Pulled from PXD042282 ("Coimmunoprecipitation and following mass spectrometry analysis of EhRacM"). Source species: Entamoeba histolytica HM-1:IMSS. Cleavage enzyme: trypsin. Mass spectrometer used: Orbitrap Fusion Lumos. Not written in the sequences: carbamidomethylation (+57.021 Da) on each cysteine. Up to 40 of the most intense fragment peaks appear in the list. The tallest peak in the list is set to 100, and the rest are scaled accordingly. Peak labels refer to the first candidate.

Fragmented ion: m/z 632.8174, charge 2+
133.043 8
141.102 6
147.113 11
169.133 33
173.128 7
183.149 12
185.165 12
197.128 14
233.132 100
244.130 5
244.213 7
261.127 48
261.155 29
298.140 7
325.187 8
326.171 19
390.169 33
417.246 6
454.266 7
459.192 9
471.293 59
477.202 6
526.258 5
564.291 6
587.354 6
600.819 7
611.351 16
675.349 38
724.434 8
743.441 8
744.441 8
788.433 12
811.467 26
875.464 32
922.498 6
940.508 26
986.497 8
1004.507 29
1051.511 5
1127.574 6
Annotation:
147.113: y1
261.155: y2
471.293: y4
675.349: y6
788.433: y7
875.464: y8
1004.507: y9
261.127: b2
390.169: b3
477.202: b4
244.130: y2-NH3
454.266: y4-NH3
611.351: y6-CH4SO
724.434: y7-CH4SO
811.467: y8-CH4SO
940.508: y9-CH4SO
986.497: y9-H2O
197.128: b2-CH4SO
326.171: b3-CH4SO
459.192: b4-H2O
233.132: a2
600.819: prec-CH4SO++
325.187: internal PIN
Top candidate: M[Oxidation]LESIGM[Oxidation]PINK
Posterior probability: 0.99
Molecular formula: C53H93N13O18S2 | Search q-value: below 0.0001 | Neutral mass: 1263.620 Da